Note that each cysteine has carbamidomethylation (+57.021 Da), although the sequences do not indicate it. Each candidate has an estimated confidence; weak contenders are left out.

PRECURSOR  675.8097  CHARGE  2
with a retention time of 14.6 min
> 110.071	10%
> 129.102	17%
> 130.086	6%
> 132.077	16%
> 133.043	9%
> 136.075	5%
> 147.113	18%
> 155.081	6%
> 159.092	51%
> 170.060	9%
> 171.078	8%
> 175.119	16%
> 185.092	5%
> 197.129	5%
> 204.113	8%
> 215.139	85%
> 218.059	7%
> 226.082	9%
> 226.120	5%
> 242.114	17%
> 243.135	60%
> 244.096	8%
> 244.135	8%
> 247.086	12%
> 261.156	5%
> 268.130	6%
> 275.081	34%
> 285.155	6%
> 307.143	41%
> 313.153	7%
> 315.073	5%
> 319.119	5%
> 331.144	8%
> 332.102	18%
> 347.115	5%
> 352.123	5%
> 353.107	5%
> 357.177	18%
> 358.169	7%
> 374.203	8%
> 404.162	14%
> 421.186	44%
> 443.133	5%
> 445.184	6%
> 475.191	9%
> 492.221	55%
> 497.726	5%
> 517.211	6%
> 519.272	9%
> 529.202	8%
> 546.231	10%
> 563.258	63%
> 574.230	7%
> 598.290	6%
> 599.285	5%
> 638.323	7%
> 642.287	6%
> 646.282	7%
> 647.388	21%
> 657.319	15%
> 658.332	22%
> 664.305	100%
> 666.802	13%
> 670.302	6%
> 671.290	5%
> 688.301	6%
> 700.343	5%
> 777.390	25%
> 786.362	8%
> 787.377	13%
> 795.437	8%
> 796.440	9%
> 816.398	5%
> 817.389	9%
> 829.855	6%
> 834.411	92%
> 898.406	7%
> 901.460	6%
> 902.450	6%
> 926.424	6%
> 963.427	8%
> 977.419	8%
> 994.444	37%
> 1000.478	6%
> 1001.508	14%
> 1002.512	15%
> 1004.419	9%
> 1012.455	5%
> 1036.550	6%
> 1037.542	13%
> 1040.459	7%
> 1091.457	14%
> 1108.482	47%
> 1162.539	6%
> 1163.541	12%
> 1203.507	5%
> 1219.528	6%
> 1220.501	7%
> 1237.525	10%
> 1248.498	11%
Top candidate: LENCGLTAANCK (confidence 99%)
PTMs: only the fixed ones | Calculated monoisotopic mass: 1349.6068 Da | Mass error: -1.4 ppm | Intensity explained: 62% | Bond coverage: 11 of 11 | From protein: Ribonuclease inhibitor (RNH1, A0AAA9SSX1) | Organism: Bos taurus | Neutral mass: 1349.605 Da
Peak annotations:
| m/z | ion |
|---|---|
| 129.10 | y1-H2O |
| 130.09 | y1-NH3 |
| 133.04 | immonium C(cam) |
| 147.11 | y1 |
| 215.14 | a2 |
| 218.06 | int CG |
| 243.14 | b2 |
| 247.09 | int NC-CO |
| 275.08 | int NC |
| 307.14 | y2 |
| 331.14 | int CGL |
| 332.10 | int NCG |
| 357.18 | b3 |
| 358.17 | int TAAN |
| 404.16 | y3-NH3 |
| 421.19 | y3 |
| 445.18 | int NCGL |
| 475.19 | y4-NH3 |
| 492.22 | y4 |
| 497.73 | y9(2+) |
| 517.21 | b4 |
| 546.23 | y5-NH3 |
| 563.26 | y5 |
| 574.23 | b5 |
| 664.31 | y6 |
| 666.80 | p-H2O(2+) |
| 777.39 | y7 |
| 816.40 | y8-H2O |
| 817.39 | y8-NH3 |
| 834.41 | y8 |
| 977.42 | y9-NH3 |
| 994.44 | y9 |
| 1091.46 | y10-NH3 |
| 1108.48 | y10 |
| 1219.53 | y11-H2O |
| 1220.50 | y11-NH3 |
| 1237.53 | y11 |

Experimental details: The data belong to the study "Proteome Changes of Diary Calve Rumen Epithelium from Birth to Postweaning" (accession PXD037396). The sample was prepared from Bos taurus. Sample details: strain: Holstein; material: rumen epithelium. The protease used was trypsin. The fragmentation method was HCD, and the measurements were made on Q Exactive HF.